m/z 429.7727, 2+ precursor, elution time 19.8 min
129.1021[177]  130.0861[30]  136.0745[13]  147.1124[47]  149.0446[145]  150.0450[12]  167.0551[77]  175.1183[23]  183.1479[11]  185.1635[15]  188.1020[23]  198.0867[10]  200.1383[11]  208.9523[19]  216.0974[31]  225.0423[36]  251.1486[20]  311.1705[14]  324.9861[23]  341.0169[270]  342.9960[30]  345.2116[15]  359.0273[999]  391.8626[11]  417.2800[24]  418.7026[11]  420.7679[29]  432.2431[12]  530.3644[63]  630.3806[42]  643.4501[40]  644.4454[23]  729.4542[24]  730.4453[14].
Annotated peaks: 147.11: y1 +K | 417.28: y4 +AAK | 530.36: y5 +I | 643.45: y6 +I | 216.10: b2 +NT | 129.10: y1-H2O | 130.09: y1-NH3 | 198.09: b2-H2O | 311.17: b3-H2O | 188.10: a2 | 420.77: precursor-H2O²⁺
Suggested sequence: NTIIAAKK (fairly confident)
Modified residues: none; Mass error: -3.0 ppm; Intensity explained: 21%; Backbone bonds with an ion: 4 of 7; Precursor neutral mass: 857.531 Da; Stretches of unproven order: N1-T2, A5-K7

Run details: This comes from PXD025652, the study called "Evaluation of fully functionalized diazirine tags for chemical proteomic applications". Source species: Homo sapiens. Click to biotin-azide, streptavidin enrichment, on-bead trypsin digestion, TMT10 labeling, high-pH fractionation, nanoLC on Orbitrap Fusion Lumos with MS3 quantification. Digestion protease: trypsin. Acquisition: HCD on Orbitrap Fusion Lumos.